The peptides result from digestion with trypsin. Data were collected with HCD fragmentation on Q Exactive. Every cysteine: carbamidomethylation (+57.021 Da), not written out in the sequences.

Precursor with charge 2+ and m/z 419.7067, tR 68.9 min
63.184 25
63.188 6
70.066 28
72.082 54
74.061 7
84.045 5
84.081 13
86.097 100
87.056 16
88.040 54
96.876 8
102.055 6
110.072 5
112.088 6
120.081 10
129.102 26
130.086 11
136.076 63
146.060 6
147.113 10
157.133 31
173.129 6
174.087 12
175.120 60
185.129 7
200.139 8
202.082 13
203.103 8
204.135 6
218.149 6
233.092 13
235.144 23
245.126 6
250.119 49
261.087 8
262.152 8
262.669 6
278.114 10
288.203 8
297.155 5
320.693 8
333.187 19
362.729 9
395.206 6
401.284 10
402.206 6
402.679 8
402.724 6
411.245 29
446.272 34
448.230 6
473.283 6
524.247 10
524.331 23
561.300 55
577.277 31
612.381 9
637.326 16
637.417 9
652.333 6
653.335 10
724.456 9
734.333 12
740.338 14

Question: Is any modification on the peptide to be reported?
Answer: No, none.

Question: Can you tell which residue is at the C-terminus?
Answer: Arginine, R.

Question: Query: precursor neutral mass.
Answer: The expression (m/z − 1.00728) × 2 evaluates to 837.399 Da.

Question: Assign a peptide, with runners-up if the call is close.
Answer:
1. NYDLASR, probability 0.99

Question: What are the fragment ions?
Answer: [(86.097, "Imm-L/I"), (87.056, "a_1+"), (88.040, "Imm-D"), (112.088, "Imm-R-NH3"), (136.076, "Imm-Y"), (175.120, "y_1+"), (245.126, "y_2-NH3+"), (250.119, "a_2+"), (261.087, "b_2-NH3+"), (262.152, "y_2+"), (278.114, "b_2+"), (333.187, "y_3+"), (446.272, "y_4+"), (561.300, "y_5+")]

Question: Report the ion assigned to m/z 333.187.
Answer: m/z 333.187 is labelled y_3+, which refers to the last 3 residues (ASR), charge 1+.

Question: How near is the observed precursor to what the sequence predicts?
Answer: Theoretical m/z 419.7063; mass error +0.9 ppm.